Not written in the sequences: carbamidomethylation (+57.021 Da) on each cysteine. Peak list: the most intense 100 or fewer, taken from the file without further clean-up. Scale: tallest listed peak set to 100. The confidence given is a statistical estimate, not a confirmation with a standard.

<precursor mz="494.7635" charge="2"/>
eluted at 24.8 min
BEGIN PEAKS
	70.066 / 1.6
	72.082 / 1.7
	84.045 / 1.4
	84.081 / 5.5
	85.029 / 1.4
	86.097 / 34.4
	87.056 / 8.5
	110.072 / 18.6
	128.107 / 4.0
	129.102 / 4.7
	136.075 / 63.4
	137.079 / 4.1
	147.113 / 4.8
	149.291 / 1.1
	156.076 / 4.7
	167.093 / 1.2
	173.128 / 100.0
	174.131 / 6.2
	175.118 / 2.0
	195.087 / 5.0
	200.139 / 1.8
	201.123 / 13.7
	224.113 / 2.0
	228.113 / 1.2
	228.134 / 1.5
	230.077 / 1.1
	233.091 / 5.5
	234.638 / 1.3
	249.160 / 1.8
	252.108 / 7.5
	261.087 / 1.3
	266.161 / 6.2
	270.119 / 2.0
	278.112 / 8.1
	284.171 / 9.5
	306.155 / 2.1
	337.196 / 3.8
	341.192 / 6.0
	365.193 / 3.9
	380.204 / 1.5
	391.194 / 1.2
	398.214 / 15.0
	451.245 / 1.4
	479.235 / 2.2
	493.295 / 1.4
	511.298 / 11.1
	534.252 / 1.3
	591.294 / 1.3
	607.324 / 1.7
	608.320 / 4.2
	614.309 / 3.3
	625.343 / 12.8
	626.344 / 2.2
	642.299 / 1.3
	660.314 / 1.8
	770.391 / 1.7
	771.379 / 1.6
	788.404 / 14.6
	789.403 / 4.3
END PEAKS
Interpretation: SLYNLGGHK (0.99)
Calculated mass: 987.5138 Da
Error: -1.3 ppm
Bonds covered: 8 of 8
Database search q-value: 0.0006
Source protein: Keratin, type II cytoskeletal 79 (KRT79, Q5XKE5)
Measured neutral mass: 987.512 Da
Residues the ladder does not order: none
Fragment matches: 173.128 a2, 136.075 Imm-Y, 86.097 Imm-L/I, 110.072 Imm-H, 398.214 y4, 788.404 y7, 201.123 b2, 625.343 y6, 511.298 y5, 284.171 y2, 87.056 Imm-N, 278.112 internal-YN, 252.108 internal-GGH, 266.161 y2-H2O, 174.131 a2 isotope, 341.192 y3, 84.081 Imm-K-NH3, 195.087 internal-GH, 147.113 y1, 129.102 y1-H2O, 789.403 y7 isotope, 608.320 y6-NH3, 137.079 Imm-Y isotope, 365.193 internal-LGGH, 626.344 y6 isotope, 200.139 internal-NL-CO, 771.379 y7-NH3, 228.134 internal-NL, 380.204 y4-H2O, 451.245 y8++, 167.093 internal-GH-CO, 391.194 internal-LYN

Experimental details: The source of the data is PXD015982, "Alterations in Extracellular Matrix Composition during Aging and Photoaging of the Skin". The specimen is from Homo sapiens. Experimental condition: material: skin, forearm (sun-exposed). The proteins were cleaved with trypsin. Tandem mass spectra were obtained on LTQ Orbitrap Velos.